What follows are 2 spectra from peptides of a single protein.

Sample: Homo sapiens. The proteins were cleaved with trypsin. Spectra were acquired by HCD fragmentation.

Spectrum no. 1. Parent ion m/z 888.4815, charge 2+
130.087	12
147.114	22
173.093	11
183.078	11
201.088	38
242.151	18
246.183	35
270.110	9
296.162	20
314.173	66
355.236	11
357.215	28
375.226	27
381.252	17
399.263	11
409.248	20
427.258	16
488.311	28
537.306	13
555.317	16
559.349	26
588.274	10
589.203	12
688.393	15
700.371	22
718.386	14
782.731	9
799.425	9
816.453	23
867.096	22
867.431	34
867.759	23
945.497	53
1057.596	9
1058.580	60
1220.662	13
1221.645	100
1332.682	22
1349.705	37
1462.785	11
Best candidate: EALLQYLEQQ[Deamidated]ALEVK
Certainty: high
Peak labels:
130.087	12	y1-NH3
147.114	22	y1
173.093	11	a2
183.078	11	b2-H2O
201.088	38	b2
242.151	18	LQ internal
246.183	35	y2
270.110	9	unassigned
296.162	20	b3-H2O
314.173	66	b3
355.236	11	LLQ internal
357.215	28	y3-H2O
375.226	27	y3
381.252	17	unassigned
399.263	11	a4
409.248	20	b4-H2O
427.258	16	b4
488.311	28	y4
537.306	13	b5-H2O
555.317	16	b5
559.349	26	y5
588.274	10	unassigned
589.203	12	unassigned
688.393	15	y6
700.371	22	b6-H2O
718.386	14	b6
782.731	9	unassigned
799.425	9	y7-NH3
816.453	23	y7
867.096	22	unassigned
867.431	34	unassigned
867.759	23	unassigned
945.497	53	y8
1057.596	9	unassigned
1058.580	60	y9
1220.662	13	unassigned
1221.645	100	y10
1332.682	22	y11-NH3
1349.705	37	y11
1462.785	11	y12

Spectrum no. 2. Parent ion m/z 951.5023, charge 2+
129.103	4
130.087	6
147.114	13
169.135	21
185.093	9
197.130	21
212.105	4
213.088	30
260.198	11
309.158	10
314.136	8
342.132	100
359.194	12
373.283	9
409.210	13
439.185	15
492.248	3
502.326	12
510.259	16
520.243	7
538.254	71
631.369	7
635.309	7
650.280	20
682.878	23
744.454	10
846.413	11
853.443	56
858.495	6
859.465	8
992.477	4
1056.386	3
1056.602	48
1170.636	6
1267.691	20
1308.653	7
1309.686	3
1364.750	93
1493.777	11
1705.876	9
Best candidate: PVPDEPPNPTNIEEILK
Certainty: high
Peak labels:
129.103	4	y1-H2O
130.087	6	y1-NH3
147.114	13	y1
169.135	21	a2
185.093	9	PD-CO internal
197.130	21	b2
212.105	4	PN internal
213.088	30	PD internal
260.198	11	y2
309.158	10	PPN internal
314.136	8	unassigned
342.132	100	PDE internal
359.194	12	unassigned
373.283	9	y3
409.210	13	b4
439.185	15	PDEP internal
492.248	3	unassigned
502.326	12	y4
510.259	16	a5
520.243	7	b5-H2O
538.254	71	b5
631.369	7	y5
635.309	7	b6
650.280	20	PDEPPN internal
682.878	23	y12++
744.454	10	y6
846.413	11	b8
853.443	56	y15++
858.495	6	y7
859.465	8	unassigned
992.477	4	unassigned
1056.386	3	unassigned
1056.602	48	y9
1170.636	6	y10
1267.691	20	y11
1308.653	7	unassigned
1309.686	3	unassigned
1364.750	93	y12
1493.777	11	y13
1705.876	9	y15

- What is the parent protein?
  Tropomodulin-4 (TMOD4, Q9NZQ9).

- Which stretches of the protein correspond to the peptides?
  EALLQYLEQQALEVK (66-80), PVPDEPPNPTNIEEILK (172-188).

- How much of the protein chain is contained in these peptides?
  Out of 345 residues, 32; that is 9%.